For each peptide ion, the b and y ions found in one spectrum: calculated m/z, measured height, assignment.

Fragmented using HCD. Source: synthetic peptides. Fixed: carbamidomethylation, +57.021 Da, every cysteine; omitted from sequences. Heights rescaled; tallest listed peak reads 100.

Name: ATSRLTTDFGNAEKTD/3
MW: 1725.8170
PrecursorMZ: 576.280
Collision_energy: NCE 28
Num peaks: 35
134.045 17 y1
173.092 19 b2
235.092 15 y2
282.137 4 y5++
315.682 3 b6++
339.159 10 y6++
363.187 31 y3
366.206 2 b7++
367.669 5 y7++
416.225 6 b4
423.719 23 b8++
441.204 16 y8++
492.230 39 y4
497.254 9 b9++
525.764 12 b10++
529.309 8 b5
549.241 2 y10++
563.267 53 y5
582.786 10 b11++
618.304 15 b12++
630.357 19 b6
677.310 35 y6
731.405 13 b7
734.332 64 y7
777.873 18 y14++
797.397 6 b15++
828.397 10 y15++
846.432 100 b8
881.400 11 y8
993.500 17 b9
996.427 4 y9
1050.521 19 b10
1097.475 1 y10
1164.564 3 b11
1364.644 3 b13

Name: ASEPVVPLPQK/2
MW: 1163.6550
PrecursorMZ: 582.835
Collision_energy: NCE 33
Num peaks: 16
147.113 4 y1
159.076 10 b2
275.171 2 y2
288.119 3 b3
291.684 2 y5++
341.218 1 y6++
372.224 71 y3
385.172 2 b4
439.279 46 y8++
484.240 3 b5
485.308 4 y4
582.361 100 y5
681.429 33 y6
780.498 10 y7
877.551 50 y8
1006.593 2 y9

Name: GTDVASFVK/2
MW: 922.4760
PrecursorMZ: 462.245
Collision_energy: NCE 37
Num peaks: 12
147.113 60 y1
159.076 53 b2
246.181 64 y2
274.103 29 b3
276.163 2 y5++
373.172 23 b4
393.250 30 y3
444.209 2 b5
480.282 53 y4
551.319 100 y5
650.387 33 y6
765.414 41 y7

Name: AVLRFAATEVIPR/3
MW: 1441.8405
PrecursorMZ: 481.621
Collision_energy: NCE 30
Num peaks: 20
171.113 14 b2
175.119 12 y1
272.172 53 y2
329.705 5 b6++
357.711 4 y6++
385.256 52 y3
440.298 6 b4
484.324 100 y4
580.333 7 y10++
587.366 6 b5
613.367 44 y5
636.875 83 y11++
658.404 29 b6
686.409 9 y12++
714.414 21 y6
729.441 50 b7
785.452 6 y7
830.488 15 b8
959.531 21 b9
1058.599 5 b10

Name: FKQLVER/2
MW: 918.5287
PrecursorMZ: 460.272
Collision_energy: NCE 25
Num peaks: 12
175.119 5 y1
276.171 34 b2
304.162 4 y2
386.737 29 y6++
403.230 11 y3
404.229 14 b3
516.314 30 y4
517.313 6 b4
616.382 1 b5
644.373 100 y5
745.424 1 b6
772.468 3 y6

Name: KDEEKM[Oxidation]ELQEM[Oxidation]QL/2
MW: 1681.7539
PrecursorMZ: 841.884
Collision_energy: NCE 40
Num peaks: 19
132.102 39 y1
244.129 86 b2
260.160 69 y2
373.172 56 b3
389.176 14 b6++
407.196 53 y3
453.697 11 b7++
502.214 75 b4
510.239 17 b8++
536.238 6 y4
574.269 14 b9++
630.309 100 b5
638.790 8 b10++
664.297 8 y5
776.337 6 b12++
777.345 14 b6
906.387 28 b7
1019.471 28 b8
1147.530 14 b9

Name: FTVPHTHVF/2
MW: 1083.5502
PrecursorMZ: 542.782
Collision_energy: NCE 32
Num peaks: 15
166.086 26 y1
249.123 45 b2
265.155 9 y2
320.664 7 y5++
369.190 45 y6++
402.214 18 y3
410.709 7 b7++
418.724 7 y7++
503.261 24 y4
640.320 17 y5
683.351 2 b6
737.373 100 y6
820.410 12 b7
836.441 18 y7
937.489 7 y8

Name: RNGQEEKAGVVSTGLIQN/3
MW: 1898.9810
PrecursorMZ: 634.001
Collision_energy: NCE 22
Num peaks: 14
133.061 37 y1
261.119 39 y2
374.203 7 y3
535.273 4 b10++
584.807 10 b11++
628.323 32 b12++
678.847 4 b13++
707.358 26 b14++
732.389 3 y7
763.900 100 b15++
820.442 97 b16++
842.411 2 b7
884.471 61 b17++
1069.538 2 b10

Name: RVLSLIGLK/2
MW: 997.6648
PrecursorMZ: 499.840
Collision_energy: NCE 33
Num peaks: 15
147.113 55 y1
260.197 16 y2
317.218 31 y3
341.734 3 b6++
369.261 2 b3
370.245 5 b7++
430.302 8 y4
456.293 8 b4
569.377 56 b5
630.419 3 y6
682.461 27 b6
739.482 100 b7
743.503 3 y7
842.571 3 y8
852.567 38 b8

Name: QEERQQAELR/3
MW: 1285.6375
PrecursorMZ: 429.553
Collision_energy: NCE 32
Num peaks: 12
175.119 74 y1
288.203 75 y2
417.246 80 y3
450.754 39 y7++
488.283 88 y4
515.275 100 y8++
543.252 24 b4
556.770 8 b9++
579.797 50 y9++
616.341 19 y5
671.311 35 b5
744.400 8 y6

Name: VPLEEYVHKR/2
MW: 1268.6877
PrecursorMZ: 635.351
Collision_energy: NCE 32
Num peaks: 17
175.119 16 y1
197.128 14 b2
303.214 5 y2
310.213 3 b3
439.255 4 b4
440.273 10 y3
480.749 6 y7++
537.291 12 y8++
539.341 8 y4
568.298 3 b5
585.817 100 y9++
702.405 15 y5
731.361 3 b6
831.447 20 y6
960.490 31 y7
1073.574 27 y8
1170.627 7 y9

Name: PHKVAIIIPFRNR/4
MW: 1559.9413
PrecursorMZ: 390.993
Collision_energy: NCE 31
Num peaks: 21
175.119 24 y1
216.139 2 b6+++
231.645 5 b4++
235.119 23 b2
267.163 7 b5++
289.162 4 y2
323.705 6 b6++
345.196 98 y5++
363.214 10 b3
401.738 61 y6++
458.280 100 y7++
462.282 7 b4
488.637 24 y12+++
514.822 33 y8++
533.319 10 b5
550.340 38 y9++
599.875 27 y10++
646.404 10 b6
663.922 13 y11++
689.384 25 y5
802.468 3 y6